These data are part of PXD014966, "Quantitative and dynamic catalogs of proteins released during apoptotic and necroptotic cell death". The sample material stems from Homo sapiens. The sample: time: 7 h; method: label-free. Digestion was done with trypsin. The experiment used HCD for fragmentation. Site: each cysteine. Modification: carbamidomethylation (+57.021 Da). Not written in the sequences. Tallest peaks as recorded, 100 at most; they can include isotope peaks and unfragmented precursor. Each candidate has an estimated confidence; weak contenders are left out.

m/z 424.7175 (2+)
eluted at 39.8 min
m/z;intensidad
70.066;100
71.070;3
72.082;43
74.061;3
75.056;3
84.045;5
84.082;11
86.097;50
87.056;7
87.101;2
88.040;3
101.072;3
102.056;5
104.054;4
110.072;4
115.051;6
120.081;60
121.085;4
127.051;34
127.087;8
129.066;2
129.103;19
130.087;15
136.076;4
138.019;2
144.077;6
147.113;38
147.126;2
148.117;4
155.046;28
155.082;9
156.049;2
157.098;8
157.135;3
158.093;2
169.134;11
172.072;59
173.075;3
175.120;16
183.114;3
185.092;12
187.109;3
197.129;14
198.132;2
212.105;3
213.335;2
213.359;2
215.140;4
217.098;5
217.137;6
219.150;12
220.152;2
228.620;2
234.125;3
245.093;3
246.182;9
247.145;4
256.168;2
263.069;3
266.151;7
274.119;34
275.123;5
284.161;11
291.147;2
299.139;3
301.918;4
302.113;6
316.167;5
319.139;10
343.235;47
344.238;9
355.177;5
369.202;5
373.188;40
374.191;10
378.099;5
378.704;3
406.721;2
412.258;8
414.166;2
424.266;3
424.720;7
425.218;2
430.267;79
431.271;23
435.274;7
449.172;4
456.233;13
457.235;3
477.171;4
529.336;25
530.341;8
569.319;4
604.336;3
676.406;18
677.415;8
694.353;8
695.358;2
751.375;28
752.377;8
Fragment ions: 70.066 = imm. P; 71.070 = imm. P 13C; 86.097 = imm. L/I; 87.101 = imm. L/I 13C; 88.040 = imm. D; 120.081 = imm. F; 121.085 = imm. F 13C; 127.087 = a2; 155.082 = b2; 158.093 = y1-NH3; 175.120 = y1; 212.105 = b3; 299.139 = b4; 414.166 = b5; 424.720 = precursor^2; 425.218 = precursor^2 13C; 435.274 = y3; 694.353 = y6; 695.358 = y6 13C; 751.375 = y7; 752.377 = y7 13C
Proposed sequence: PGGSDFLR (60%)
Precursor neutral mass: 847.420 Da